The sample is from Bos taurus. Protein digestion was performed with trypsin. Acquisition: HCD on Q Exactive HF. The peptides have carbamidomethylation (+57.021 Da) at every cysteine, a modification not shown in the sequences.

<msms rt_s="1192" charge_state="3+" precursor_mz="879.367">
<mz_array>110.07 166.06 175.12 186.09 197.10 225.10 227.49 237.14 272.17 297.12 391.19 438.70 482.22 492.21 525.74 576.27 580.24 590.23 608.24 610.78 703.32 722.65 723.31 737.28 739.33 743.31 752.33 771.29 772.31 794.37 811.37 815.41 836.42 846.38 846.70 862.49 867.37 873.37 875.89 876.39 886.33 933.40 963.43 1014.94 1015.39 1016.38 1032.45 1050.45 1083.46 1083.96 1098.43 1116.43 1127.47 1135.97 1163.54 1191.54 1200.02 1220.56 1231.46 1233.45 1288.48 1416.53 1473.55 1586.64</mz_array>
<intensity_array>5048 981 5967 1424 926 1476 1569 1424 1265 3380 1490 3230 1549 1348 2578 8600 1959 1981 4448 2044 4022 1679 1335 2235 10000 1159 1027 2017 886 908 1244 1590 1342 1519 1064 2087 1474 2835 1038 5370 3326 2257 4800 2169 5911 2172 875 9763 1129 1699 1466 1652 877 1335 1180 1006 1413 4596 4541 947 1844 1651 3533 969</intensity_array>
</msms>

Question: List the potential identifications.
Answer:
#1 [Gln->pyro-Glu]-QGQSSHYDETDGQGLSSHYGQTDR (prob. 99%)

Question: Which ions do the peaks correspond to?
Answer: y6 at 739.33; y9 at 1050.45; y5 at 576.27; y1 at 175.12; b9 at 1015.39; y7 at 876.39; imm H at 110.07; y8 at 963.43; y11 at 1220.56; b11 at 1231.46; b6 at 608.24; y13^2 at 703.32; b14 at 1473.55; b3 at 297.12; b8 at 886.33; y7^2 at 438.70; prec-H2O^3 at 873.37; y9^2 at 525.74; y17^2 at 933.40; b14^2 at 737.28; y18^2 at 1014.94; y11^2 at 610.78; b7 at 771.29; b6-H2O at 590.23; a6 at 580.24; b12 at 1288.48; y19^2+i at 1083.96; b10 at 1116.43; b13 at 1416.53; y8^2 at 482.22; y3 at 391.19; internal SH at 225.10; y16-NH3^2 at 867.37; b10-H2O at 1098.43; internal GQ at 186.09; y15^2 at 811.37; y10 at 1163.54; a7 at 743.31; y19^2 at 1083.46; y16^2 at 875.89; y14-NH3^2 at 752.33; b15 at 1586.64; internal SH-CO at 197.10; y9-H2O at 1032.45